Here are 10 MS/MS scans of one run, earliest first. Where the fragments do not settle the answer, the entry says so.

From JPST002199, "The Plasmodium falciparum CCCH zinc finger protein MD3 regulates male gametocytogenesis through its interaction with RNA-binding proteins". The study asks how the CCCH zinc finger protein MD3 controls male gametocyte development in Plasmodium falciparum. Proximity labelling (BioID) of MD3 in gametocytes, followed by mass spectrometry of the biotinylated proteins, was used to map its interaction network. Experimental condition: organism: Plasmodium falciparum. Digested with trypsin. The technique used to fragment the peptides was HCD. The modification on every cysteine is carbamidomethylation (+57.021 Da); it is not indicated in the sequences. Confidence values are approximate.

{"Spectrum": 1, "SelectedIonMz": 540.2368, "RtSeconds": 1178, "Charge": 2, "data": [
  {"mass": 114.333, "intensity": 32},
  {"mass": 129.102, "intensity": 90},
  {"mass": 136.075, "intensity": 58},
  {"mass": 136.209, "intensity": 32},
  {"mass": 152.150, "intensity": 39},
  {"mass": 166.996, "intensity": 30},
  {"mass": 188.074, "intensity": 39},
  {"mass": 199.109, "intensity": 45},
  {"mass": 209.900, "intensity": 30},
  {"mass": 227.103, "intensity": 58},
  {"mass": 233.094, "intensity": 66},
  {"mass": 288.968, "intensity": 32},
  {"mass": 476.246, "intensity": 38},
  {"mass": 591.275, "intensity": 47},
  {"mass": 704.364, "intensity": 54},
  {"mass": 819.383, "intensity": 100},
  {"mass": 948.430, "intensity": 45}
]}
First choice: MEDLDAETR
Confidence: high, 99%
Ion assignments:
  819.383 y7+
  233.094 a2+
  704.364 y6+
  591.275 y5+
  948.430 y8+
  476.246 y4+

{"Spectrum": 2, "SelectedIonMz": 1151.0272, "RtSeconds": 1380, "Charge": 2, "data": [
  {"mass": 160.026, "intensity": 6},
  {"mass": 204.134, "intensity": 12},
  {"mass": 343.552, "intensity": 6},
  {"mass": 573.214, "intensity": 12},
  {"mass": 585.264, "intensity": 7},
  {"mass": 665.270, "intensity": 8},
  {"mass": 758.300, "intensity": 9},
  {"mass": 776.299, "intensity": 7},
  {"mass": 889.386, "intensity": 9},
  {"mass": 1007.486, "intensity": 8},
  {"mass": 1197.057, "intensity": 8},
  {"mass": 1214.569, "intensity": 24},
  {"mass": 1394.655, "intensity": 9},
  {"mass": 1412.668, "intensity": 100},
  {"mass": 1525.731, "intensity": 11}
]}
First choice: DAESSTGQIPTPTESSHGISDGK
Confidence: low, 60%
Ion assignments:
  1412.668 y14+
  1214.569 y12+
  573.214 b6-H2O+
  204.134 y2+
  1525.731 y15+
  758.300 b8-H2O+
  889.386 b9+
  1394.655 y14-H2O+
  776.299 b8+

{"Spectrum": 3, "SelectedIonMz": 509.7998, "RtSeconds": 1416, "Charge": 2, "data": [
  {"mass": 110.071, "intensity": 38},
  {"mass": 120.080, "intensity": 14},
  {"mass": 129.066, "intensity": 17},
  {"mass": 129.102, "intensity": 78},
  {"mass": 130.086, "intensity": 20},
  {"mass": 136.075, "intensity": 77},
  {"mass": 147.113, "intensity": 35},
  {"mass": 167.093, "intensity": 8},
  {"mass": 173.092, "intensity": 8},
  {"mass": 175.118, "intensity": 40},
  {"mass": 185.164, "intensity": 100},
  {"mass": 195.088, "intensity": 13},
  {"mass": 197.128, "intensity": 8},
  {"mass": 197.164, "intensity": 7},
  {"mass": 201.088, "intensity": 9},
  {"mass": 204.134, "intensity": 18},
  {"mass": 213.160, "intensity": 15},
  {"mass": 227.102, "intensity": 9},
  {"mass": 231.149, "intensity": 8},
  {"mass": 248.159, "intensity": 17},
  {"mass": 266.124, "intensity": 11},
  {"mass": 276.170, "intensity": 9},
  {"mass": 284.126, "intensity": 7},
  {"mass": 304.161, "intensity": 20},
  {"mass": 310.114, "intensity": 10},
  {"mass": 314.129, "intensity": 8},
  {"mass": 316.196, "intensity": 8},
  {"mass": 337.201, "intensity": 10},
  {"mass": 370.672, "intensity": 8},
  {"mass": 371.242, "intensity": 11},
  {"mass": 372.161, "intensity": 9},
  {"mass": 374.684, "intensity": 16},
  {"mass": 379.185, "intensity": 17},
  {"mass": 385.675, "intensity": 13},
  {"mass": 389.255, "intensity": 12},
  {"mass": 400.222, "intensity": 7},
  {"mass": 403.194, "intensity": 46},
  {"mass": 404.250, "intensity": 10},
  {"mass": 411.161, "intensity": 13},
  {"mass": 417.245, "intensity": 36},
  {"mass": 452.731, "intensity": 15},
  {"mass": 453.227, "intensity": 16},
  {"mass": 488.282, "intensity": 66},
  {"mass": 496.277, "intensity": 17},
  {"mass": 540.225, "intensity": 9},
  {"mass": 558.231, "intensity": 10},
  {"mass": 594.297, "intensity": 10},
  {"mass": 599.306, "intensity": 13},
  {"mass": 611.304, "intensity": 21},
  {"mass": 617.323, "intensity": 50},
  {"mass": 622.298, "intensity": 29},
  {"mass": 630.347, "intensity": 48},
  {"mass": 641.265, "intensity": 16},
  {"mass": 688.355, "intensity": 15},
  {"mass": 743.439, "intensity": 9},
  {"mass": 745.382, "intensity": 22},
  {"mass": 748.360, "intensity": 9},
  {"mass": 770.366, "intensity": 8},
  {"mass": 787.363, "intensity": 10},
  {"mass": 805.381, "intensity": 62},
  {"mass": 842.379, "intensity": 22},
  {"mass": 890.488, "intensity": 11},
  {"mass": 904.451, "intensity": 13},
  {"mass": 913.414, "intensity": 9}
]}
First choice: KFIPESIGK
Confidence: fairly high, 90%
Ion assignments:
  129.102 y1-H2O+
  630.347 y6+
  147.113 y1+
  130.086 y1-NH3+
  204.134 y2+
  120.080 F immonium
  389.255 b3+
  890.488 y8+
  371.242 b3-H2O+
  404.250 y4+
  276.170 b2+
  743.439 y7+

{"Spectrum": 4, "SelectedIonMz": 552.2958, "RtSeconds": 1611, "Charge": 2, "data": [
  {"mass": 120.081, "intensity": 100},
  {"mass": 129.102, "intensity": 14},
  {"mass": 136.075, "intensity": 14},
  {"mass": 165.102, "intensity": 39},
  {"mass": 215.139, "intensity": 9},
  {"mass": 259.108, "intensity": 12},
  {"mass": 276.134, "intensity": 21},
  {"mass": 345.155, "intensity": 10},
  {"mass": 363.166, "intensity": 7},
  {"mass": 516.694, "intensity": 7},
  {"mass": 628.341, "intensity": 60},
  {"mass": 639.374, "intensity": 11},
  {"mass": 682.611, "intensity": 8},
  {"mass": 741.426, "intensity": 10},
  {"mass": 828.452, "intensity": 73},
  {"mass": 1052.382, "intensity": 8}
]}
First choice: FQSLPENIR
Confidence: fairly high, 90%
Ion assignments:
  120.081 F immonium
  828.452 y7+
  628.341 y5+
  276.134 b2+
  259.108 b2-NH3+
  345.155 b3-H2O+
  741.426 y6+
  363.166 b3+

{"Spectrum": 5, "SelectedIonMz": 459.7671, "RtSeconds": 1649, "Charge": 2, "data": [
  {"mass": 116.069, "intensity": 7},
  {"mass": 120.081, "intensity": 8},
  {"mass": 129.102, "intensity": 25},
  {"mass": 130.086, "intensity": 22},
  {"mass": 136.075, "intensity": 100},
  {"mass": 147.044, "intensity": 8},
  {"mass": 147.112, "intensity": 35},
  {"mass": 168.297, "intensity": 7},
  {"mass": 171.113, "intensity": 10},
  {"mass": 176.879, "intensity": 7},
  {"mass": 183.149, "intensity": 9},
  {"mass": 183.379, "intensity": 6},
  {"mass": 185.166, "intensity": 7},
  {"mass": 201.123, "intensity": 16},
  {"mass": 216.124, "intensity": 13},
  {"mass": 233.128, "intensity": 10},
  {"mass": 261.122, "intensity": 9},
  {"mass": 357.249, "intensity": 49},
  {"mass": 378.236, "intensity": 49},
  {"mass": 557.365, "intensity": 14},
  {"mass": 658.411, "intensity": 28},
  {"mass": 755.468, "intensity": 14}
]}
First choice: YPTSIPIK
Confidence: high, 99%
Ion assignments:
  136.075 Y immonium
  357.249 y3+
  378.236 y7++
  147.112 y1+
  658.411 y6+
  129.102 y1-H2O+
  130.086 y1-NH3+
  201.123 int(SI)
  755.468 y7+
  557.365 y5+
  233.128 a2+
  261.122 b2+

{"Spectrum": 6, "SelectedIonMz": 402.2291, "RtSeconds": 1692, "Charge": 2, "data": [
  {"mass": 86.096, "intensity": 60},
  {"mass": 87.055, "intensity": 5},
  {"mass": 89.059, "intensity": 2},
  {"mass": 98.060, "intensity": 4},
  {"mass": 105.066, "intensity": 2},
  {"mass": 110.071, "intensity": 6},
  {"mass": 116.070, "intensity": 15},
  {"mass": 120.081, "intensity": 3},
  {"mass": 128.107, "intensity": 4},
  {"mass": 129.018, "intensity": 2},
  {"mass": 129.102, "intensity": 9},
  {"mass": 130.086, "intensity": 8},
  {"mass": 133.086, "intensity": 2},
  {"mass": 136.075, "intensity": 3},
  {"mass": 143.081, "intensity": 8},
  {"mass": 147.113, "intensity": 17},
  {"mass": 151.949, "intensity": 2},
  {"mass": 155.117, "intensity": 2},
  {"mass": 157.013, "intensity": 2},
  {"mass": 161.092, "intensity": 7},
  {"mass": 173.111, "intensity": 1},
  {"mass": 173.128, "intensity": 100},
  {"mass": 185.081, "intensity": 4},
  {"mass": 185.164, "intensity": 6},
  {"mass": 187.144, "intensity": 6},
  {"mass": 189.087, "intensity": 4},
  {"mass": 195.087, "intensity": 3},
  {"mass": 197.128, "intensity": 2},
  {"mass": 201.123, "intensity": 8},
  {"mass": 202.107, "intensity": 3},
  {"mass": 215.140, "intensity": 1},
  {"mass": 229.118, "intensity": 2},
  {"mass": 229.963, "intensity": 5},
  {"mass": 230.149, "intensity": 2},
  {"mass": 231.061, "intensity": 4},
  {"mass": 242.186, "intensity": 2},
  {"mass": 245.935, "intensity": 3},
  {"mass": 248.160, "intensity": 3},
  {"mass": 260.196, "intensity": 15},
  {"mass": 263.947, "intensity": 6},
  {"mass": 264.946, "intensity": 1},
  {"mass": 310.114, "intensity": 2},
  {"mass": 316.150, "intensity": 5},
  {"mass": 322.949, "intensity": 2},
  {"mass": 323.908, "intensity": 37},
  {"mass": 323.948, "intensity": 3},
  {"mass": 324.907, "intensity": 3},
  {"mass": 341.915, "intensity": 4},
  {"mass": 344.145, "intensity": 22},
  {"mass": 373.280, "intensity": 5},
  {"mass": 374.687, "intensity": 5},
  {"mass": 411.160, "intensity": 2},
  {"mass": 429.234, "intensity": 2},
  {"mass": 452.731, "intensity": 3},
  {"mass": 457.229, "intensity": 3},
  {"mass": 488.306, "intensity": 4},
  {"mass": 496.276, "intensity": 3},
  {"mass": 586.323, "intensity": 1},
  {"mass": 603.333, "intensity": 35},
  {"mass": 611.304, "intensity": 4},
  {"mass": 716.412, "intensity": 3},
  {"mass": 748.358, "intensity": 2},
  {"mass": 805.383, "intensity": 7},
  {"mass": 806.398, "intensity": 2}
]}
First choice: SIDDIIK
Confidence: fairly high, 85%
Close rivals: SLDDIIK - very low, 15%
I/L variants: identical fragment masses.
Ion assignments (best match):
  173.128 a2+
  86.096 L/I immonium
  603.333 y5+
  344.145 int(IDD)
  147.113 y1+
  260.196 y2+
  129.102 y1-H2O+
  130.086 y1-NH3+
  201.123 b2+
  316.150 b3+
  373.280 y3+
  488.306 y4+
  231.061 int(DD)
  716.412 y6+
  457.229 int(IDDI)
  229.118 int(ID)
  242.186 y2-H2O+
Likely interfering peptide: STLVGHDTFTK, charge 3, m/z 402.54; its peaks: b2+ 189.087, y2+ 248.160, y4+ 496.276, y5+ 611.304, y6+ 748.358, y7+ 805.383

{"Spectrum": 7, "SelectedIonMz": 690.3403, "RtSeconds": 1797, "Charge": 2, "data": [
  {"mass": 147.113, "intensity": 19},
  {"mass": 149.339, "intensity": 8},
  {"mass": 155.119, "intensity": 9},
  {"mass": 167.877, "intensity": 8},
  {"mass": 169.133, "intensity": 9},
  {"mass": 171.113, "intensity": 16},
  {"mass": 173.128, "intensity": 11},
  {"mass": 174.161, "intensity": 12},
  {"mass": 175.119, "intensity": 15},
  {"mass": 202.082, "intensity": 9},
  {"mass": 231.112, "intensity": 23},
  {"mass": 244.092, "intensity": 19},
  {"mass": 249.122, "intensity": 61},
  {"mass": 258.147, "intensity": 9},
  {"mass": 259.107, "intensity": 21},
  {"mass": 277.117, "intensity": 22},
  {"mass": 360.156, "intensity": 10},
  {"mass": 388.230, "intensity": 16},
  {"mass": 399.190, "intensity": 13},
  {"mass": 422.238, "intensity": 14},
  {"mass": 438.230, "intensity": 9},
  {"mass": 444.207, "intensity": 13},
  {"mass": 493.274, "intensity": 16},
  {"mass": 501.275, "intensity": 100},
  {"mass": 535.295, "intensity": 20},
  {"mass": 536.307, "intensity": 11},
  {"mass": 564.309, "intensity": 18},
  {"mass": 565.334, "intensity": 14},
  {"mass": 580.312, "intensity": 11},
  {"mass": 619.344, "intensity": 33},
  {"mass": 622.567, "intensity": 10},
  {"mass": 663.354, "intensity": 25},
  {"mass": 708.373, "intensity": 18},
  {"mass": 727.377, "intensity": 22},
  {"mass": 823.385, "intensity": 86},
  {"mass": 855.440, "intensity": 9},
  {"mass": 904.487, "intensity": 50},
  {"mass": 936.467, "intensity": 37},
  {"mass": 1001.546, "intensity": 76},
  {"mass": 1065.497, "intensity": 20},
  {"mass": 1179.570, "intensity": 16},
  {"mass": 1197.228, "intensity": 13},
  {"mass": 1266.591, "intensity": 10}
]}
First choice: LSNELCQFNVR
Confidence: high, 99%
Ion assignments:
  823.385 y6+
  936.467 y7+
  663.354 y5+
  535.295 y4+
  1065.497 y8+
  1179.570 y9+
  388.230 y3+
  175.119 y1+
  444.207 b4+
  173.128 a2+
  1266.591 y10+

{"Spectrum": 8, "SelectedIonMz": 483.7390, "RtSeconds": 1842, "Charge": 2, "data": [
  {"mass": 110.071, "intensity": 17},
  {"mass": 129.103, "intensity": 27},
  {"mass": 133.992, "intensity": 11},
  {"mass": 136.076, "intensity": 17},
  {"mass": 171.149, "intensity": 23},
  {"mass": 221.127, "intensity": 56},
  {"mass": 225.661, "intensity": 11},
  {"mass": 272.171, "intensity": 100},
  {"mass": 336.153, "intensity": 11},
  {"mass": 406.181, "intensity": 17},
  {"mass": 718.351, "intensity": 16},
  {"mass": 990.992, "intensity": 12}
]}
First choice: TFSIMDPR
Confidence: fairly high, 90%
Ion assignments:
  272.171 y2+
  221.127 a2+
  718.351 y6+
  336.153 b3+

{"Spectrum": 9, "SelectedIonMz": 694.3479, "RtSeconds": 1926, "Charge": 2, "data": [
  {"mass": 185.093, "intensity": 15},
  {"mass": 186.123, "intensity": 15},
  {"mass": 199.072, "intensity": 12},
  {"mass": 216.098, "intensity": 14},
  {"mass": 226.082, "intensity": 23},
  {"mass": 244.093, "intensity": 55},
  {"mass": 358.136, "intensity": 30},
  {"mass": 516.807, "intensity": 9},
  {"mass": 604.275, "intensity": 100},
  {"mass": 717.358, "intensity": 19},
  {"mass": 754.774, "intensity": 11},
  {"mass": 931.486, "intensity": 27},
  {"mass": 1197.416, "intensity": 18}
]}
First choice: NENVTLLPDMNK
Confidence: fairly high, 90%
Ion assignments:
  604.275 y5+
  244.093 b2+
  358.136 b3+
  931.486 y8+
  226.082 b2-H2O+
  717.358 y6+
  216.098 a2+

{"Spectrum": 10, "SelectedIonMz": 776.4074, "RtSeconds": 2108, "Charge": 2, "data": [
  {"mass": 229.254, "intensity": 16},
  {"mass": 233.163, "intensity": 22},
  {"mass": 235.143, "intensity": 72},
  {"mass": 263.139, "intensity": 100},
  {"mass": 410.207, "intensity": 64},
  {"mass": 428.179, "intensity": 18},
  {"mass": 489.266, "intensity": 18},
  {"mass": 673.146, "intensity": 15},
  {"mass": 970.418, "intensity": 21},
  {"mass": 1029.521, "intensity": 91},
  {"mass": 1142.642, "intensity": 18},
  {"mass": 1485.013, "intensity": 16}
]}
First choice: YVFLPSNEIDVQK
Confidence: fairly high, 90%
Ion assignments:
  263.139 b2+
  1029.521 y9+
  235.143 a2+
  410.207 b3+
  428.179 int(PSNE)
  489.266 y4+